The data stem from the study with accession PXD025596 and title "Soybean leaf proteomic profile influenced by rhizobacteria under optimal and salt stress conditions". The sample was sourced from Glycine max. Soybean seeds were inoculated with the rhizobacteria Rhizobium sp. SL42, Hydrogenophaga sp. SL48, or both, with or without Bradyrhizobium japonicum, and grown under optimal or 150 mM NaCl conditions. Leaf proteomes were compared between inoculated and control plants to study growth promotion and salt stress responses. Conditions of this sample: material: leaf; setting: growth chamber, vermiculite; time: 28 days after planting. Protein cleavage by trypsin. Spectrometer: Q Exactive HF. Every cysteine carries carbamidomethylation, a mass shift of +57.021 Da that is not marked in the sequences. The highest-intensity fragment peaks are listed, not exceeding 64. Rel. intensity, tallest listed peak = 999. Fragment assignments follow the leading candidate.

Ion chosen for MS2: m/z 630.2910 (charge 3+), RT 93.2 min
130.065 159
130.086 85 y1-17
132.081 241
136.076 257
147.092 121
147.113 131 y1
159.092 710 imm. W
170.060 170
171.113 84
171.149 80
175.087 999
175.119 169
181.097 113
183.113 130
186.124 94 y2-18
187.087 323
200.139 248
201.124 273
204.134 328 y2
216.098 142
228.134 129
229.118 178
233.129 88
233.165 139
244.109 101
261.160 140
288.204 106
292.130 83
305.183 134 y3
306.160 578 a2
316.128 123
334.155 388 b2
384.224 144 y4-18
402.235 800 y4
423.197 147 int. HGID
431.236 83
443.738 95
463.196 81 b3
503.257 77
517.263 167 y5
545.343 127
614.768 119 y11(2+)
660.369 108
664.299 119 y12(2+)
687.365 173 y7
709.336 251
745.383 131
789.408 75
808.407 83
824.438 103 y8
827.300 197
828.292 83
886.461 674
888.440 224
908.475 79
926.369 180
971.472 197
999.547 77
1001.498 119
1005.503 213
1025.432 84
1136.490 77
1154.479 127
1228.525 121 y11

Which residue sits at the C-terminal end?
Lysine (K)

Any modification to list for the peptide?
Negative.

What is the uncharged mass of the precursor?
Multiplying (m/z − 1.00728) by 3 gives a neutral mass of 1887.851 Da.

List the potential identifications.
FWEVVCDEHGIDPTGK [0.99]
Probably co-isolated: LGWQSTTNLPEDLKER/3 at m/z 629.66, with 171.113 [b2], 175.119 [y1], 545.343 [y4], 660.369 [y5], 789.408 [y6], 886.461 [y7], 999.547 [y8], 1001.498 [b9]